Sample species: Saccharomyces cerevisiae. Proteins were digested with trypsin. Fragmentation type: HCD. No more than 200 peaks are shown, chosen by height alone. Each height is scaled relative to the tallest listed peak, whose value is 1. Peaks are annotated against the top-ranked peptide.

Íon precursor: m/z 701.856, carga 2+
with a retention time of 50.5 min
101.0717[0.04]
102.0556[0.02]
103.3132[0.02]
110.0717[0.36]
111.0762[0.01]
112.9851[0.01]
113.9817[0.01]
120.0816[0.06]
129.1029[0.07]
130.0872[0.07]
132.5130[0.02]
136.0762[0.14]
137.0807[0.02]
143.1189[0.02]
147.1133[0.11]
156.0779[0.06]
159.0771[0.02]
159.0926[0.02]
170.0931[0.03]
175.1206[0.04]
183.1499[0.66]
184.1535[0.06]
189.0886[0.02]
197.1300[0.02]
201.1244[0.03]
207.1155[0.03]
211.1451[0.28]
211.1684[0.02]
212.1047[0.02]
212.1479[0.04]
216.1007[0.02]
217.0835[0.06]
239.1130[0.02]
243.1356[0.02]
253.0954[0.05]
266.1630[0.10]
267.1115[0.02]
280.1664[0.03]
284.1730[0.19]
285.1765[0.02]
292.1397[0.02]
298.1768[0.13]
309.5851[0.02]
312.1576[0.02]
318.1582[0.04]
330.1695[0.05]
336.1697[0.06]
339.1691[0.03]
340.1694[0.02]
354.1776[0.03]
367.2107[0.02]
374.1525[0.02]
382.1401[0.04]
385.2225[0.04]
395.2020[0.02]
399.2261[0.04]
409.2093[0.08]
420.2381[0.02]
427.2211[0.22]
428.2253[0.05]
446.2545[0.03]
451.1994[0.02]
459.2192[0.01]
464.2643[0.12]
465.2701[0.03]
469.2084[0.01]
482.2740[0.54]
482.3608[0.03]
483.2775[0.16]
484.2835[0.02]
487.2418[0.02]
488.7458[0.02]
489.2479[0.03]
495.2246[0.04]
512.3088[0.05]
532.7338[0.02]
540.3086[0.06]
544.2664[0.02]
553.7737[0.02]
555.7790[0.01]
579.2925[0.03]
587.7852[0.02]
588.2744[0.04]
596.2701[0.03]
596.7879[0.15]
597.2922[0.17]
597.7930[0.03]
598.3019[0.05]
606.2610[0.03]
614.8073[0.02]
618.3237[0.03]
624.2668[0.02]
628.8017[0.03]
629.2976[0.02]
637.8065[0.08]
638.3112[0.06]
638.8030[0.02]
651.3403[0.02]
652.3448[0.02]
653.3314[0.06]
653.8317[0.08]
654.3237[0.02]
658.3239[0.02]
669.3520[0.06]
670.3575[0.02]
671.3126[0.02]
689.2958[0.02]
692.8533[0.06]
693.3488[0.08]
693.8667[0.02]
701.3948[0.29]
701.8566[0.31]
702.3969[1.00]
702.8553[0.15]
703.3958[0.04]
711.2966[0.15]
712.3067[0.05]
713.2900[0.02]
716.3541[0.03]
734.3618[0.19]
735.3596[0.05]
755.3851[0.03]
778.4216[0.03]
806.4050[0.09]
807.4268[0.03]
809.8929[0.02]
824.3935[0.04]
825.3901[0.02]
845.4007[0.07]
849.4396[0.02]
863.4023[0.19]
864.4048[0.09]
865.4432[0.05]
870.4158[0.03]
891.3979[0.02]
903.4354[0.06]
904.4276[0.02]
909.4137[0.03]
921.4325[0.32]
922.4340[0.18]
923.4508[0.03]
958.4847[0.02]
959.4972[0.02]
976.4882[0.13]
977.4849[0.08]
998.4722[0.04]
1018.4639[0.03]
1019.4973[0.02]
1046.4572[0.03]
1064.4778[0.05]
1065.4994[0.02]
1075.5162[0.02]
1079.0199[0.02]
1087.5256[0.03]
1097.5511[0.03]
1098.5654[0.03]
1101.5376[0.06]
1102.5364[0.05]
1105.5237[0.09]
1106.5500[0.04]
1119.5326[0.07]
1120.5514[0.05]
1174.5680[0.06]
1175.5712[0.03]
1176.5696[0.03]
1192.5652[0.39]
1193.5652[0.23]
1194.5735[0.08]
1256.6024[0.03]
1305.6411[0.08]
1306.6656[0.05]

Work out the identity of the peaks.
147.1133 = y1 +K, 284.1730 = y2 +H, 385.2225 = y3 +T, 482.2740 = y4 +P, 597.2922 = y5 +D, 734.3618 = y6 +H, 863.4023 = y7 +E, 976.4882 = y8 +I, 488.7458 = y8^2, 1105.5237 = y9 +E, 1192.5652 = y10 +S, 596.7879 = y10^2, 1305.6411 = y11 +L, 653.3314 = y11^2, 211.1451 = b2 +PL, 298.1768 = b3 +S, 427.2211 = b4 +E, 540.3086 = b5 +I, 669.3520 = b6 +E, 806.4050 = b7 +H, 921.4325 = b8 +D, 1119.5326 = b10 +PT, 1256.6024 = b11 +H, 628.8017 = b11^2, 129.1029 = y1-H2O, 130.0872 = y1-NH3, 266.1630 = y2-H2O, 367.2107 = y3-H2O, 464.2643 = y4-H2O, 579.2925 = y5-H2O, 716.3541 = y6-H2O, 845.4007 = y7-H2O, 958.4847 = y8-H2O, 1087.5256 = y9-H2O, 544.2664 = y9-H2O^2, 1174.5680 = y10-H2O, 587.7852 = y10-H2O^2, 588.2744 = y10-NH3^2, 280.1664 = b3-H2O, 409.2093 = b4-H2O, 651.3403 = b6-H2O, 903.4354 = b8-H2O, 1101.5376 = b10-H2O, 183.1499 = a2, 399.2261 = a4, 512.3088 = a5, 692.8533 = prec-H2O^2, 693.3488 = prec-NH3^2, 701.8566 = prec^2, 189.0886 = int(SE-CO), 201.1244 = int(LS), 217.0835 = int(SE), 239.1130 = int(TH), 243.1356 = int(EI), 253.0954 = int(HD), 267.1115 = int(EH), 312.1576 = int(LSE-H2O), 318.1582 = int(PTH-H2O), 330.1695 = int(LSE), 336.1697 = int(PTH), 382.1401 = int(EHD), 495.2246 = int(IEHD), 102.0556 = imm. E, 110.0717 = imm. H, 111.0762 = imm. H M+1, 184.1535 = a2 M+1, 212.1479 = b2 M+1, 285.1765 = y2 M+1, 428.2253 = b4 M+1, 465.2701 = y4-H2O M+1, 483.2775 = y4 M+1, 484.2835 = y4 M+2, 629.2976 = b11^2 M+1, 653.8317 = y11^2 M+1, 670.3575 = b6 M+1, 735.3596 = y6 M+1, 864.4048 = y7 M+1, 922.4340 = b8 M+1, 977.4849 = y8 M+1, 1102.5364 = b10-H2O M+1, 1175.5712 = y10-H2O M+1, 1176.5696 = y10-H2O M+2, 1193.5652 = y10 M+1, 1194.5735 = y10 M+2

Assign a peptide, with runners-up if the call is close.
{"PLSEIEHDPTHK": "99%"}

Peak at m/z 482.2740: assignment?
m/z 482.2740: y4, the last 4 residues (PTHK), charge 1+.

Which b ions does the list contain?
b2, b3, b4, b5, b6, b7, b8, b10 and b11.

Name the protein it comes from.
Succinate--CoA ligase [ADP-forming] subunit beta, mitochondrial (LSC2, P53312), residues 237 to 248.